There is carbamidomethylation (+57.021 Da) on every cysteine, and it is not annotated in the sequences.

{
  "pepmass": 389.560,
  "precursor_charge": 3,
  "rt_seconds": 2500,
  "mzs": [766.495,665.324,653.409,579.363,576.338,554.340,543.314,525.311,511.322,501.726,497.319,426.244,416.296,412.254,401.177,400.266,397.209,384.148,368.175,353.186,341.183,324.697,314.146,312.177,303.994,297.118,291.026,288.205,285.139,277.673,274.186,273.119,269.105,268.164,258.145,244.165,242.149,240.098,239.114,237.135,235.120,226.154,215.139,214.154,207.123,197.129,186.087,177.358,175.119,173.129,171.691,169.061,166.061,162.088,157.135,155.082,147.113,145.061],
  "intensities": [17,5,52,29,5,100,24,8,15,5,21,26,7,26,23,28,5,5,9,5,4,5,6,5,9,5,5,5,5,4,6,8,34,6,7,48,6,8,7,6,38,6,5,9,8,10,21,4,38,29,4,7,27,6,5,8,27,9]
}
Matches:
- SGQQIVGPPRK: 98%
Elemental formula: C50H87N17O15
Share of listed intensity explained: 35%
Bonds covered: 8 of 10
Source protein: NSFL1 cofactor p47 (NSFL1C, Q9UNZ2)
Protein positions: 102-112
Annotated peaks:
y(1)	147.113
y(3)	400.266
y(4)	497.319
y(5)	554.340
y(5)^2	277.673
y(6)	653.409
y(7)	766.495
b(2)	145.061
b(3)	273.119
b(4)	401.177
b(4)-NH3	384.148
internal GQQ	314.146

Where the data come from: Sample organism: Homo sapiens. Experimental condition: material: primary meningeal cells; extract: tryptic digest, total proteome. Cleavage enzyme: trypsin. Source instrument: Q Exactive HF.